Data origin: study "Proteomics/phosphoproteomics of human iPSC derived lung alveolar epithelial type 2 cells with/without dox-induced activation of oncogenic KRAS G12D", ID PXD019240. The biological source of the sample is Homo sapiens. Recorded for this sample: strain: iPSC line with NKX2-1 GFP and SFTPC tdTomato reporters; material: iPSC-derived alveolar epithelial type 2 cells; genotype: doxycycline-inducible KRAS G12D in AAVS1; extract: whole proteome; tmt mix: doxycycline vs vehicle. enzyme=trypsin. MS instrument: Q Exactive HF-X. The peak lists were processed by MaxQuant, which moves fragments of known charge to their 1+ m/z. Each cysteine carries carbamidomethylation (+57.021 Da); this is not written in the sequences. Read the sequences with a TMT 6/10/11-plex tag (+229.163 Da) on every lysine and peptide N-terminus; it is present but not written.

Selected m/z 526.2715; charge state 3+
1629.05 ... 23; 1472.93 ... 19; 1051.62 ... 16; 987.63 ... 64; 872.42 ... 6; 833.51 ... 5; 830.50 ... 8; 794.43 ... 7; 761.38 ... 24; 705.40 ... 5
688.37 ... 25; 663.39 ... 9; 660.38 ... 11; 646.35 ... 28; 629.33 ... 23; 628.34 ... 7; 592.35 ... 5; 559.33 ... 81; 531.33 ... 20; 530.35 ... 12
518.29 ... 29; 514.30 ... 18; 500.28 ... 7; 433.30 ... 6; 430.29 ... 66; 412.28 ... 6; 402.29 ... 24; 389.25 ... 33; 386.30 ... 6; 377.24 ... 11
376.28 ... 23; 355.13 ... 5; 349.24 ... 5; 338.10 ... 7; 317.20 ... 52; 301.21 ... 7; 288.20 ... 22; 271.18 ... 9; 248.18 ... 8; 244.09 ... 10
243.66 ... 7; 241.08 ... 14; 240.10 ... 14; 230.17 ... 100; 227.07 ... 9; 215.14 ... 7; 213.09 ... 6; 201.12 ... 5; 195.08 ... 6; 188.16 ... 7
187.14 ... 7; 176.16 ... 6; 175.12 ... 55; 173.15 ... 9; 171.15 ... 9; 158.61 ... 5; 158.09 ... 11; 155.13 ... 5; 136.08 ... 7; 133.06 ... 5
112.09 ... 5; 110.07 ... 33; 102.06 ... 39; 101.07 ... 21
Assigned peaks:
y1 +R: 175.12
y2 +L: 288.20
y3 +T: 389.25
y4 +E: 518.29
y5 +Q: 646.35
y6 +D: 761.38
b1 +S: 317.20
b2 +L: 430.29
b3 +E: 559.33
b4 +E: 688.37
y1-NH3: 158.09
y2-NH3: 271.18
y4-H2O: 500.28
y5-H2O: 628.34
y5-NH3: 629.33
y7-NH3: 872.42
b2-H2O: 412.28
a2: 402.29
a3: 531.33
a4: 660.38
TL-CO internal: 187.14
TL internal: 215.14
QD internal: 244.09
imm Q: 101.07
imm E: 102.06
imm R-NH3: 112.09
tag ion: 230.17
Top hit: SLEEQDQETLR (confidence 0.99)
Mods: only the fixed ones; Calculated monoisotopic mass: 1575.7943 Da; Explained intensity: 64%; Bonds covered: 10 of 10; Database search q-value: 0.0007; Residues whose order the peaks leave open: none